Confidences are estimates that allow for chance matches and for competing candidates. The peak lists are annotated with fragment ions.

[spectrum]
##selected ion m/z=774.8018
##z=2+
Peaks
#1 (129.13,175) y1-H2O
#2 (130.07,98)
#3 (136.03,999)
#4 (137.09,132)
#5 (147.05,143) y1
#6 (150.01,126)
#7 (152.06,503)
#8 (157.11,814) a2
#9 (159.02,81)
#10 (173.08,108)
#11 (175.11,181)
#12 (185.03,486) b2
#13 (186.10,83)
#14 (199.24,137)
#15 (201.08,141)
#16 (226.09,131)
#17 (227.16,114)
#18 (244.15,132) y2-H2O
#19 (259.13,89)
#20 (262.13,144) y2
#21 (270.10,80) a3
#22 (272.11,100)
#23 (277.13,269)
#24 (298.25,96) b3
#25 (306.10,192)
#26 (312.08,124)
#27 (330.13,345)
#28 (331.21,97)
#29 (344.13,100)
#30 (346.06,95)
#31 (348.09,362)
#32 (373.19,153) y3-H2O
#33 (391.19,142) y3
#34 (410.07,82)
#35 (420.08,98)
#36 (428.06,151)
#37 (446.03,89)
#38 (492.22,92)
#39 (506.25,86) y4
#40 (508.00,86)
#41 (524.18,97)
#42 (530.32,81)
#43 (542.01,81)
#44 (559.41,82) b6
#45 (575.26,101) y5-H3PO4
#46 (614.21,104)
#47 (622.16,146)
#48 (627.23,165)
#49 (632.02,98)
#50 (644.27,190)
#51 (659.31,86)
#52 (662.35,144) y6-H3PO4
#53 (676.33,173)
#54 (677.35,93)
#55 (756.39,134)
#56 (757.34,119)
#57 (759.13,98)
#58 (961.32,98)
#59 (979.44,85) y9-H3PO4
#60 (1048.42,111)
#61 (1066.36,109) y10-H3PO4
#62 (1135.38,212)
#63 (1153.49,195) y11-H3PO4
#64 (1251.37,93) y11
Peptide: AIISSSDDSS(+79.97)DEDK
How sure: 60%
Not ruled out: AIISSSDDS(+79.97)SDEDK, probability 30%
The peaks do not settle the modification site.
Taxon: Mus musculus
Observed mass: 1547.589 Da

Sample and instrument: Organism(s): Mus musculus. The mass spectrometer was Orbitrap Fusion Lumos. Fragment tolerance: 0.5 m/z.